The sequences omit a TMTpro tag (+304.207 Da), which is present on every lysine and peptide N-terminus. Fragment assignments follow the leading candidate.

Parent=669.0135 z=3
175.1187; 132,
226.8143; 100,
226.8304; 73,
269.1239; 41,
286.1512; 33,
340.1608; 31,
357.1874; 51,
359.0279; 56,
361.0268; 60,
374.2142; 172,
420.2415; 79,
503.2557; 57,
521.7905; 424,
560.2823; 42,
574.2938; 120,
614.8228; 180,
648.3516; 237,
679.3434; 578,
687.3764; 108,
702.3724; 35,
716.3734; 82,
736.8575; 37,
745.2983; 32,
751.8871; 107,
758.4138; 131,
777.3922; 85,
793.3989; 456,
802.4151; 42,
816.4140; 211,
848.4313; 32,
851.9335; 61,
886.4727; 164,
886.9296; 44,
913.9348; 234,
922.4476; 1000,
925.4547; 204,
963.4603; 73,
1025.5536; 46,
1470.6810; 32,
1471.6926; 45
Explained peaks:
175.1187 y1
286.1512 y2-NH3
357.1874 y3-NH3
374.2142 y3
420.2415 b1
503.2557 y4
521.7905 y9++
560.2823 b7++
574.2938 y5
614.8228 y11++
648.3516 b3
679.3434 y12++
687.3764 y6
716.3734 b10++
736.8575 y13++
751.8871 b11++
758.4138 y7
777.3922 b4
793.3989 y14++
816.4140 b12++
848.4313 b5
851.9335 b13++
886.4727 y8
963.4603 b6
1025.5536 y9-NH3
First choice: DLDEADRQALAEAQR
Match probability: 0.99
Monoisotopic mass: 2004.0197 Da; Matched intensity: 65%; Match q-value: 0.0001; Source protein: Glycine zipper 2TM domain-containing protein (Bd1047, Q6MP21); Organism: Bdellovibrio bacteriovorus; Observed mass: 2004.019 Da; Stretches of unproven order: none

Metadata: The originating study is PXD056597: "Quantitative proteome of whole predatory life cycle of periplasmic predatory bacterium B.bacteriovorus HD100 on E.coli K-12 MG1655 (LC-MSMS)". Species sampled: Bdellovibrio bacteriovorus HD100. Conditions of this sample: strain: HD100 and K-12 MG1655; material: cell pellet; genotype: wild type; medium: Ca/HEPES buffer. Digestion of the proteins employed trypsin. MS instrument: Orbitrap Fusion Lumos.